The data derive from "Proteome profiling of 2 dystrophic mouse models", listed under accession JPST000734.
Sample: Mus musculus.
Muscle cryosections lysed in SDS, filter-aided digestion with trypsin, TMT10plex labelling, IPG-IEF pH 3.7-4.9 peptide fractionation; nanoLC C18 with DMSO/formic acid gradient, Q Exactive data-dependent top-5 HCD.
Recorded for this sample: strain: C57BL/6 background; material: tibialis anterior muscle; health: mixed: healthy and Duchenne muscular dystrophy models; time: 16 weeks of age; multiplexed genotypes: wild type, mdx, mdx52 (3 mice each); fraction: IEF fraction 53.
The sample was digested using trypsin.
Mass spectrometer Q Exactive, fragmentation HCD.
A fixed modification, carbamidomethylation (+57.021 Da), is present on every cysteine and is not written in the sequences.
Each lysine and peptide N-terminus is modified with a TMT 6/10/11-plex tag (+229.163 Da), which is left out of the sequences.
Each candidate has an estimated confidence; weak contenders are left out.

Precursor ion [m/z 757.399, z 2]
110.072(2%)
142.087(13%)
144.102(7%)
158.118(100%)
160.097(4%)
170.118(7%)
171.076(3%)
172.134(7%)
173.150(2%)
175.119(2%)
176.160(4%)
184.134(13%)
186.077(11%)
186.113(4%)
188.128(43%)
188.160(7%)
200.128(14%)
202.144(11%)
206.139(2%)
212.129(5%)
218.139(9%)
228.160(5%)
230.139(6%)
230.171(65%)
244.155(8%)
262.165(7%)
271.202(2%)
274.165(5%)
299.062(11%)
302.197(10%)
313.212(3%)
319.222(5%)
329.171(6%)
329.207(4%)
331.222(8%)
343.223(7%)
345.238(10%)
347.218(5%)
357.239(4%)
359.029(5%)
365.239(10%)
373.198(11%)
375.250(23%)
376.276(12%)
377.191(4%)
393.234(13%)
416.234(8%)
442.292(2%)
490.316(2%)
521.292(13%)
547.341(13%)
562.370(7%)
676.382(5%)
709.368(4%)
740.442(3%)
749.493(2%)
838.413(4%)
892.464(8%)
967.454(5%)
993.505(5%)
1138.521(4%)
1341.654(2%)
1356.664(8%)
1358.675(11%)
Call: YQTSEEGNK
Confidence: 0.99
Mods: only the fixed ones | Calculated mass: 1512.7826 Da | Cleavages seen: 8 of 8 | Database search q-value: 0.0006 | Protein: Ankyrin repeat domain-containing protein 27 (Ankrd27, Q3UMR0) | Taxon: Mus musculus
Labelled peaks: 230.17 whole tag; 365.24 a1; 376.28 y1; 393.23 b1; 490.32 y2; 521.29 b2; 547.34 y3; 676.38 y4; 709.37 b4; 838.41 b5; 892.46 y6; 967.45 b6; 993.51 y7; 1138.52 b8